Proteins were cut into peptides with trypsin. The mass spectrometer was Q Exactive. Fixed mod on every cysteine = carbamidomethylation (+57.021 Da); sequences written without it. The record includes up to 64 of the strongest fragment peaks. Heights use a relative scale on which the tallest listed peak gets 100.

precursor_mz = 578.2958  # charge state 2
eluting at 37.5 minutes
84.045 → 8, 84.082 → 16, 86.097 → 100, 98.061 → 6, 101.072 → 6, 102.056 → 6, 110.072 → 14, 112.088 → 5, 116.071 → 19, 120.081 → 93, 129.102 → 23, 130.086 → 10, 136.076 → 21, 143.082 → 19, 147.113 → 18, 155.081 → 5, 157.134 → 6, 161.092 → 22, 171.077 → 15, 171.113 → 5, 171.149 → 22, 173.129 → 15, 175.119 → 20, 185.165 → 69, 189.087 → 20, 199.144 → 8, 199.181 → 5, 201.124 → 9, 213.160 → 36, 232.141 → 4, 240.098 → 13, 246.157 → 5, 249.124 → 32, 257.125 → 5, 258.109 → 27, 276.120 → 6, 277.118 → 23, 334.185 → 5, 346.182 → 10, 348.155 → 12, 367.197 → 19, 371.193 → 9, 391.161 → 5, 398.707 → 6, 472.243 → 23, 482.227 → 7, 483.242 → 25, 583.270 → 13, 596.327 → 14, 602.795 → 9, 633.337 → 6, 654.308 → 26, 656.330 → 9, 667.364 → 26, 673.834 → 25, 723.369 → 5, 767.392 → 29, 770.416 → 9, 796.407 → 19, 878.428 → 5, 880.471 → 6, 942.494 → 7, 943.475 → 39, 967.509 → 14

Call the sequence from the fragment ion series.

The precursor at m/z 578.2958, charge 2+, has a neutral mass of 1154.577 Da.

Start at 19.018 (water plus a proton) and follow the y series from the C-terminus:
y1 147.113: +128.095 = K
y3 367.197: +220.084 = a gap that may be G + Y (this step gives no order)
y4 482.227: +115.030 = D
y5 583.270: +101.043 = T
y6 654.308: +71.038 = A
y7 767.392: +113.084 = L/I
y8 880.471: +113.079 = L/I
y9 967.509: +87.038 = S
Spacing between the final y ion and MH+: 188.08 = a gap that may be G + M, or S + T (this step gives no order)

b series read N-terminus first; origin at a proton (1.007):
b2 189.087: +188.080 = a gap that may be G + M, or S + T (this step gives no order)
b3 276.120: +87.033 = S

That gives [gap 188.080]SLLATD[gap 220.084]K; these steps do not settle the rest. Any L could be I.

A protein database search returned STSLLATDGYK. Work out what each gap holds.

- ST: calculated 188.080, observed 188.080
- GY: calculated 220.085, observed 220.084
The whole peptide comes to 1154.582 Da, against 1154.577 measured.

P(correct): 0.90
Assigned peaks: 147.113 (y(1)), 367.197 (y(3)), 482.227 (y(4)), 583.270 (y(5)), 654.308 (y(6)), 767.392 (y(7)), 880.471 (y(8)), 967.509 (y(9)), 189.087 (b(2)), 276.120 (b(3)), 129.102 (y(1)-H2O), 130.086 (y(1)-NH3), 171.077 (b(2)-H2O), 258.109 (b(3)-H2O), 371.193 (b(4)-H2O), 161.092 (a(2)), 84.082 (imm K-NH3), 86.097 (imm L/I), 136.076 (imm Y)